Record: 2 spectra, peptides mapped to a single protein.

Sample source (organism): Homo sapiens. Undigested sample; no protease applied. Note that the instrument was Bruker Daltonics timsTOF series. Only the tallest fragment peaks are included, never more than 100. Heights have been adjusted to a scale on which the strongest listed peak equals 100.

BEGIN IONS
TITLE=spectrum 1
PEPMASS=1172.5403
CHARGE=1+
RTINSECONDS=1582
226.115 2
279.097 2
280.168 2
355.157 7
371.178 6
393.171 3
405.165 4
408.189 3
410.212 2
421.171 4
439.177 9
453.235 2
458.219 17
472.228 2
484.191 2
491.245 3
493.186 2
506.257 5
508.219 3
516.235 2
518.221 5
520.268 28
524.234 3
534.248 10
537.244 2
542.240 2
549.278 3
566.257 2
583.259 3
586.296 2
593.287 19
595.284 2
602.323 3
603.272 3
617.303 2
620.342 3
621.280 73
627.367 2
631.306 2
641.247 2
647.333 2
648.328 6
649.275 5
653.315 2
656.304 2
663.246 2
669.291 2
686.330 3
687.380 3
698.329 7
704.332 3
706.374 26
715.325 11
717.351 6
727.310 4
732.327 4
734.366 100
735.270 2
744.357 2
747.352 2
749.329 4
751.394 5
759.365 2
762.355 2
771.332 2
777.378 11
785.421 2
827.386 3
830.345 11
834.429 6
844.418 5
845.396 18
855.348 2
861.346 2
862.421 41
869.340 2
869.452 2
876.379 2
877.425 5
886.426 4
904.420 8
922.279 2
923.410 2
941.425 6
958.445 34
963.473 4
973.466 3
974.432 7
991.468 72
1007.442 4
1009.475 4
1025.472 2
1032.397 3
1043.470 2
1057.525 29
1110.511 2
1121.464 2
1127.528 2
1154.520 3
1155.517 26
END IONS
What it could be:
#1 DVKDYIQEY, probability 99%
Assigned peaks: 279.097 internal DY, 421.171 y3-H2O+, 439.177 y3+, 458.219 b4+, 506.257 internal VKDY, 520.268 internal KDYI, 534.248 y4-H2O+, 593.287 a5+, 603.272 b5-H2O+, 621.280 b5+, 706.374 a6+, 715.325 y5+, 717.351 b6-NH3+, 734.366 b6+, 830.345 y6+, 834.429 a7+, 844.418 b7-H2O+, 845.396 b7-NH3+, 862.421 b7+, 941.425 y7-NH3+, 958.445 y7+, 963.473 a8+, 973.466 b8-H2O+, 974.432 b8-NH3+, 991.468 b8+, 1057.525 y8+, 1154.520 precursor-H2O+, 1155.517 precursor-NH3+

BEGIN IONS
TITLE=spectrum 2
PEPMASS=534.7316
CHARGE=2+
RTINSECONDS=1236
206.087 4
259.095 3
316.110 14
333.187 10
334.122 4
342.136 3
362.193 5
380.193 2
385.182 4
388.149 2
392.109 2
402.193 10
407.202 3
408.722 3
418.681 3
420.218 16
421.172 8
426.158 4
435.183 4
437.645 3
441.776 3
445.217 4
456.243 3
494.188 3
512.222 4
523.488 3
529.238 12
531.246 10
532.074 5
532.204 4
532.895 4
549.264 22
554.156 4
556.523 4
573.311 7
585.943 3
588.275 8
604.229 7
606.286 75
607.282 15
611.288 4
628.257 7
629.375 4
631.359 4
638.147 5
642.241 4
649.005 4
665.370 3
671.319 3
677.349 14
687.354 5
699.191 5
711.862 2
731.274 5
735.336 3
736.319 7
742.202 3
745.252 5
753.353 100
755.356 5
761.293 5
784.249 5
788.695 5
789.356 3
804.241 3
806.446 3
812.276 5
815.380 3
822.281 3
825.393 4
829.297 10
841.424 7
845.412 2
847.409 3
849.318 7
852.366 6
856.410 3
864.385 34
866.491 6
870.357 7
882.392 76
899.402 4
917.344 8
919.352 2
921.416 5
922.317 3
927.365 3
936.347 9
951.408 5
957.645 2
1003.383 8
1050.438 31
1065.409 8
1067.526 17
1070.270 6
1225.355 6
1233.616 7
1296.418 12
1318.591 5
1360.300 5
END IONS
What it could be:
#1 GEEFGESKW, probability 99%
Assigned peaks: 259.095 internal EE, 316.110 b3+, 333.187 y2+, 402.193 internal GESK, 420.218 y3+, 421.172 internal FGES, 531.246 y4-H2O+, 549.264 y4+, 588.275 y5-H2O+, 606.286 y5+, 607.282 y5+ iso1, 735.336 y6-H2O+, 736.319 y6-NH3+, 753.353 y6+, 864.385 b8+, 882.392 y7+

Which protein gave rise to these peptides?
E3 ubiquitin-protein ligase RNF213 (RNF213, Q63HN8).